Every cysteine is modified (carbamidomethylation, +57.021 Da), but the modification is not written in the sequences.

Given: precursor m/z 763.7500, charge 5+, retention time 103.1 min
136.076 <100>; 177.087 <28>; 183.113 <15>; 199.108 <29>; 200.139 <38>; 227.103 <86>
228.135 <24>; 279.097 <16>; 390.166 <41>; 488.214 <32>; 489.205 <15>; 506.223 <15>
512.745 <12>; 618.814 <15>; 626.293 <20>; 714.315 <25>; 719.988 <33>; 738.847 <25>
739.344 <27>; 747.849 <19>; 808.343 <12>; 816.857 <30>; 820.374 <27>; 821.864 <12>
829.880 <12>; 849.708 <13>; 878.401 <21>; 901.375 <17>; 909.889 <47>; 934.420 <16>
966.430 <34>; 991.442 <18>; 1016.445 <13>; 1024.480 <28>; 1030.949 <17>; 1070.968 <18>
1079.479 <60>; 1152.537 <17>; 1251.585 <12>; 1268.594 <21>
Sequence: QVYDPKYCLTPEYPELGEPAHNHHAHNYYNSA
Probability: 90%
Chemical formula: C171H236N46O53S; Theoretical neutral mass: 3813.6907 Da; Bonds covered: 10 of 31; Protein's organism: Homo sapiens; Observed mass: 3813.714 Da; Stretches of unproven order: Q1-V2, Y3-D4, P5-T10, P11-E12, G17-E18, P19-N30, S31-A32
Annotation: 177.087 = y2, 816.857 = y14^2, 909.889 = y16^2, 966.430 = y17^2, 1030.949 = y18^2, 1079.479 = y19^2, 719.988 = y19^3, 849.708 = y22^3, 228.135 = b2, 506.223 = b4, 1268.594 = b10, 747.849 = b12^2, 808.343 = y14-17^2, 901.375 = y16-17^2, 1070.968 = y19-17^2, 488.214 = b4-18, 626.293 = b10-17^2, 738.847 = b12-18^2, 739.344 = b12-17^2, 820.374 = b13-18^2, 200.139 = a2, 199.108 = TP internal, 227.103 = PE internal, 279.097 = YD internal, 390.166 = PEY internal, 136.076 = Imm-Y

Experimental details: The sample under study is from Homo sapiens. The sample: material: FFPE prostate tissue; extract: whole cell protein extract; method: super-SILAC spike-in, SAX fractionation, Q Exactive. The fragments were produced by HCD.